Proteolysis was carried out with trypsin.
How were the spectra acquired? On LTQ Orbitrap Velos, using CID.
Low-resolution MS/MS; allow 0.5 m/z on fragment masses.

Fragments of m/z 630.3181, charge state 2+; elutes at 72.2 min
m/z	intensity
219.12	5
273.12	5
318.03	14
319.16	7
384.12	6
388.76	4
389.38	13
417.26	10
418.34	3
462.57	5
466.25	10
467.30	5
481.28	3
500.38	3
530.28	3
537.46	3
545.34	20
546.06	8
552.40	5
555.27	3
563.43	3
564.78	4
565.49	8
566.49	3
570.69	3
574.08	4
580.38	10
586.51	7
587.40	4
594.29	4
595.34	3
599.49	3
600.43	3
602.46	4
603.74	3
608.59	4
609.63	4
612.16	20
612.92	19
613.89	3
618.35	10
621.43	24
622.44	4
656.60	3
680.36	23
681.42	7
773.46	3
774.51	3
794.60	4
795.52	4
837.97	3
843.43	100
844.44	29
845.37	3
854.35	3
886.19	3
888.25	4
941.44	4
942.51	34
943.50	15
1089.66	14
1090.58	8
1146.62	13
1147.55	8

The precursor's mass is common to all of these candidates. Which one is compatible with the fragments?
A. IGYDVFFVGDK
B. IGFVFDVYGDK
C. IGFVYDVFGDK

C
The counts of b and y ions that match are 8 for A, 11 for B and 15 for C.

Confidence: confident, 99%
Assignments:
- b3, 318.03
- y3, 319.16
- a4, 389.38
- b4, 417.26
- b4 iso1, 418.34
- y4, 466.25
- y9 2+, 545.34
- a5, 552.40
- b5, 580.38
- prec-H2O 2+, 621.43
- y6, 680.36
- y6 iso1, 681.42
- b7, 794.60
- y7, 843.43
- y7 iso1, 844.44
- b8, 941.44
- y8, 942.51
- y8 iso1, 943.50
- y9, 1089.66
- y9 iso1, 1090.58
- y10, 1146.62
- y10 iso1, 1147.55